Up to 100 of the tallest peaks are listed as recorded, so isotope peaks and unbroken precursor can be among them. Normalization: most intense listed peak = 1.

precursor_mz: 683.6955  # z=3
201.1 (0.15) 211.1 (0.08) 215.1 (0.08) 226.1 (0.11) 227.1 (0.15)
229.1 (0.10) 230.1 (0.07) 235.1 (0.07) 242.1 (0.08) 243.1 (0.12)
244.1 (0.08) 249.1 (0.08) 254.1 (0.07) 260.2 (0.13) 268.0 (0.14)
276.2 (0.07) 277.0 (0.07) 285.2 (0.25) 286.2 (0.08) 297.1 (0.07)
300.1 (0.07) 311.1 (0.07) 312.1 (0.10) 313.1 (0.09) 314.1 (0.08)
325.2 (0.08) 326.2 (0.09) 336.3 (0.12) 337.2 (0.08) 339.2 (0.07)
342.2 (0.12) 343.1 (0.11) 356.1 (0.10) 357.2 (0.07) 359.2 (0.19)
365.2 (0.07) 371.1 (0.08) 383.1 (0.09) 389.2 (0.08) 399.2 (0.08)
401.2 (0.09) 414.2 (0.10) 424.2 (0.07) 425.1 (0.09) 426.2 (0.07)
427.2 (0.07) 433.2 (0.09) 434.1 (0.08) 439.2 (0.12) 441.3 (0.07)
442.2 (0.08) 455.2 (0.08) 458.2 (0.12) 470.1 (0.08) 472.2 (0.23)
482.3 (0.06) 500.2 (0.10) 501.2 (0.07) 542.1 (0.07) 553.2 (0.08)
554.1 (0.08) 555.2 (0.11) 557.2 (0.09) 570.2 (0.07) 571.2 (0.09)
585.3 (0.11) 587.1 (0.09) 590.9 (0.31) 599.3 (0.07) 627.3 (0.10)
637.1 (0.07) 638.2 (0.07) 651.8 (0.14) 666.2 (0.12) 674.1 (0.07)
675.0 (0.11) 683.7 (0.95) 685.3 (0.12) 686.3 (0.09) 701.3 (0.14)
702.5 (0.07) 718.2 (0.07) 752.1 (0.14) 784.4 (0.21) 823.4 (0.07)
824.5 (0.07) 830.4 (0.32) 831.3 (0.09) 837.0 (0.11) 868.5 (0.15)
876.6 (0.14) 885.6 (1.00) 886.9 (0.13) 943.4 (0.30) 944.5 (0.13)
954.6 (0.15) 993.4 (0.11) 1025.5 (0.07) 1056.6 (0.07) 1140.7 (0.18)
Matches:
- AQLNQYM(ox)QLIENDIVLK, probability 99%
Modifications: oxidation on M7
Elemental formula: C90H149N23O29S
Mass error: +1.7 ppm
Organism: Bacillus subtilis
Order not fixed by the main ion series: A1-Q5, M7-Q8, N12-I14, L16-K17
What each peak is:
* 260.2 = y2
* 359.2 = y3
* 701.3 = y6
* 830.4 = y7
* 1056.6 = y9
* 555.2 = b5
* 718.2 = b6
* 993.4 = b8
* 675.0 = b11 2+
* 242.1 = y2-H2O
* 243.1 = y2-NH3
* 342.2 = y3-NH3
* 837.0 = b14-H2O 2+
* 399.2 = a4
* 472.2 = y4 or y8 2+
* 702.5 = y6 13C
* 831.3 = y7 13C

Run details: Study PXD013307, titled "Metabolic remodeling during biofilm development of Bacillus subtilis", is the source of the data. Source organism: Bacillus subtilis subsp. subtilis NCIB 3610 = ATCC 6051 = DSM 10. Conditions of this sample: strain: NCIB 3610; material: pellicle biofilm cells; time: 32 h. The protease here was trypsin. MS/MS fragmentation: HCD. The fragment scans are low resolution (about ±0.5 m/z).